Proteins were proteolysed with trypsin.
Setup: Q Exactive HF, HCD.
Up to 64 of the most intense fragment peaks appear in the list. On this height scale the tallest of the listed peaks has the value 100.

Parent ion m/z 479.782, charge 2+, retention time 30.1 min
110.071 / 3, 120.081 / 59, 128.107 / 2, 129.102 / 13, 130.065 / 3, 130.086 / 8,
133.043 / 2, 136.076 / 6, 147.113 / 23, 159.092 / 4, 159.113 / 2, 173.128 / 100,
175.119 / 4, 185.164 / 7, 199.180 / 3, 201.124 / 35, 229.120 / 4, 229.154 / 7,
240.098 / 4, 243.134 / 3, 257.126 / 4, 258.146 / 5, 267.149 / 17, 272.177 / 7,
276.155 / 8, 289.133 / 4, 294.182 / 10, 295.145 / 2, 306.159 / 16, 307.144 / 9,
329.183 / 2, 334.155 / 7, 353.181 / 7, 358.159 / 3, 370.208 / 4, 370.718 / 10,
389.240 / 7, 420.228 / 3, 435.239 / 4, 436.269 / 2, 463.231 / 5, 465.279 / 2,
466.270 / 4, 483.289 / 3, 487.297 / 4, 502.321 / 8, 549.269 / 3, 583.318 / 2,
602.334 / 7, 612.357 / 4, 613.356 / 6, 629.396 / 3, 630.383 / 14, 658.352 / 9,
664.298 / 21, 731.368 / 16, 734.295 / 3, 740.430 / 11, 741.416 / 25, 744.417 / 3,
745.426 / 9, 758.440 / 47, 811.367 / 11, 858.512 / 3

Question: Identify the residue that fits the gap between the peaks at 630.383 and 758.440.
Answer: A residue mass of 128.059, that of glutamine (Q), matches the observed gap of 128.057.

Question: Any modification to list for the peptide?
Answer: No modifications to list.

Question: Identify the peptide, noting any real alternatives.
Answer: SIQQLLEK
Assignment confidence: 99%

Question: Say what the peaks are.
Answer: 129.102 [y1-H2O]; 130.086 [y1-NH3]; 147.113 [y1]; 173.128 [a2]; 201.124 [b2]; 243.134 [internal-LE]; 257.126 [internal-QQ]; 258.146 [y2-H2O]; 276.155 [y2]; 329.183 [b3]; 370.208 [internal-IQQ]; 370.718 [y6-H2O^2+]; 389.240 [y3]; 436.269 [y7^2+]; 502.321 [y4]; 613.356 [y5-NH3]; 630.383 [y5]; 740.430 [y6-H2O]; 741.416 [y6-NH3]; 758.440 [y6]